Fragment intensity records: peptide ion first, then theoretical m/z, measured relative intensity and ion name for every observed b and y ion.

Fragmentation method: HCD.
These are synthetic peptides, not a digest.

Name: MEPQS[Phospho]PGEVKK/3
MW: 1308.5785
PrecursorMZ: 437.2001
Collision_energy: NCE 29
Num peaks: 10
147.113 709 y1
261.090 999 b2
275.208 370 y2
329.200 250 y6(2+)
374.276 310 y3
503.319 120 y4
525.255 949 y9(2+)
560.340 320 y5
657.393 819 y6
824.391 130 y7

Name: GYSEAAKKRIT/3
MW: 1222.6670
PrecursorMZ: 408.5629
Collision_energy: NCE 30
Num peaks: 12
221.092 50 b2
323.224 20 y5(2+)
358.742 40 y6(2+)
389.251 30 y3
394.261 210 y7(2+)
458.782 80 y8(2+)
502.298 999 y9(2+)
517.346 100 y4
583.830 20 y10(2+)
645.441 60 y5
716.478 60 y6
787.515 70 y7

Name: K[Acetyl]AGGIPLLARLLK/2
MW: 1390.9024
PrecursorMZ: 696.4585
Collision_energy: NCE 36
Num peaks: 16
147.113 20 y1
242.150 120 b2
299.171 120 b3
356.193 230 b4
462.324 40 y8(2+)
469.277 40 b5
529.382 20 y4
600.419 40 y5
713.503 40 y6
826.587 30 y7
923.640 999 y8
1036.724 40 y9
1093.746 50 y10
1132.720 10 b11
1150.767 260 y11
1221.804 110 y12

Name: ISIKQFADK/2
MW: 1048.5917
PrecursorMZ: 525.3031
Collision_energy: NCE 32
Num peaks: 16
147.113 519 y1
201.123 327 b2
262.140 230 y2
333.177 96 y3
368.703 173 y6(2+)
425.245 288 y7(2+)
468.761 999 y8(2+)
480.245 192 y4
570.361 58 b5
608.304 327 y5
717.429 38 b6
736.399 577 y6
788.466 38 b7
849.483 307 y7
903.493 96 b8
936.515 403 y8

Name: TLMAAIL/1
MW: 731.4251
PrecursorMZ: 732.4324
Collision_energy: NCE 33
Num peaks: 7
215.139 999 b2
245.186 218 y2
316.223 34 y3
346.180 700 b3
417.217 792 b4
488.254 964 b5
601.338 149 b6

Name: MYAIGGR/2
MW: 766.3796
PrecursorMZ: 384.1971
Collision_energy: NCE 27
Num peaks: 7
175.119 30 y1
289.162 170 y3
295.111 140 b2
366.148 90 b3
402.246 240 y4
473.283 999 y5
636.346 400 y6

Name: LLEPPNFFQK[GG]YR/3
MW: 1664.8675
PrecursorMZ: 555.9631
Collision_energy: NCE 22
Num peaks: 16
175.119 10 y1
227.175 330 b2
338.182 30 y2
356.218 110 b3
428.227 30 y5(2+)
501.761 10 y6(2+)
580.320 40 y3
607.309 80 y8(2+)
655.836 999 y9(2+)
664.366 30 b6
708.379 80 y4
720.357 440 y10(2+)
776.899 70 y11(2+)
811.435 40 b7
855.447 50 y5
1213.611 10 y8

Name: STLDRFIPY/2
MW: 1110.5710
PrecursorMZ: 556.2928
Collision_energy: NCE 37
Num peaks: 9
182.081 30 y1
189.087 50 b2
279.134 999 y2
573.299 300 b5
695.388 30 y5
720.367 410 b6
810.414 70 y6
833.452 370 b7
923.499 150 y7

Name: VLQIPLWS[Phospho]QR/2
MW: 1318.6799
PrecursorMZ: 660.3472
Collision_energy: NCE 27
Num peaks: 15
175.119 20 y1
213.160 110 b2
303.178 30 y2
341.218 749 b3
433.700 90 y6(2+)
454.302 140 b4
470.176 40 y3
490.242 20 y7(2+)
551.355 10 b5
554.271 20 y8(2+)
610.813 20 y9(2+)
656.255 20 y4
866.392 999 y6
979.476 150 y7
1107.535 20 y8